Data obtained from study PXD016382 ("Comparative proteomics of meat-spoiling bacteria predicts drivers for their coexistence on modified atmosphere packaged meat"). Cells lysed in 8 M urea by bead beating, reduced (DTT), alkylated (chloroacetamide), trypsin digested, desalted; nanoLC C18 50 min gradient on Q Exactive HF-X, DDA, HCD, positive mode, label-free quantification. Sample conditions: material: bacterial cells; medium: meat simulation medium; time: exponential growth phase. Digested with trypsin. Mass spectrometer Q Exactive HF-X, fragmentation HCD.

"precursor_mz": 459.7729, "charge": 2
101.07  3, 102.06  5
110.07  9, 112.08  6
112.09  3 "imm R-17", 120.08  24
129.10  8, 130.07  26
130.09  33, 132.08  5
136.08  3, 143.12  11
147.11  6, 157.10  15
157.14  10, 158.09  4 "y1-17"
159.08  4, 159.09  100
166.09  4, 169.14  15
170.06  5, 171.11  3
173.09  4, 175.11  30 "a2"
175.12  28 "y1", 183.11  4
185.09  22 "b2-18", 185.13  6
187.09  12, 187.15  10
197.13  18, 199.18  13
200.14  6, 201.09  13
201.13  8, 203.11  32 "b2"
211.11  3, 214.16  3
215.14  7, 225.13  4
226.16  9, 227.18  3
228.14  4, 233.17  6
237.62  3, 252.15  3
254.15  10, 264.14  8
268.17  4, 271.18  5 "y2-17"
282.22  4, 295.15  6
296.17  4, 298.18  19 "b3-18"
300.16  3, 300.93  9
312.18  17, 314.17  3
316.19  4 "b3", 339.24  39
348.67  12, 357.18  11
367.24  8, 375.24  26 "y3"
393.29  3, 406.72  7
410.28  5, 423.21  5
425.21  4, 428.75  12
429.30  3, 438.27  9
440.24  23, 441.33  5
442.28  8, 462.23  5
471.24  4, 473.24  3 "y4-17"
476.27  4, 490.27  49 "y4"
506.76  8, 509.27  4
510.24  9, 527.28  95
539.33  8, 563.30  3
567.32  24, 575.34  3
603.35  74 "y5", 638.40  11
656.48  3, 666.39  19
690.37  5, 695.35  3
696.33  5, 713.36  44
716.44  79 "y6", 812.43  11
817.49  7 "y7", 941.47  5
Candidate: TTLLDSLR
Posterior probability: 99%
Formula: C39H71N11O14
Monoisotopic mass: 917.5182 Da
Matched intensity: 29%
Backbone bonds with an ion: 6 of 7
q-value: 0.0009
Neutral mass: 917.531 Da
Stretches of unproven order: S6-L7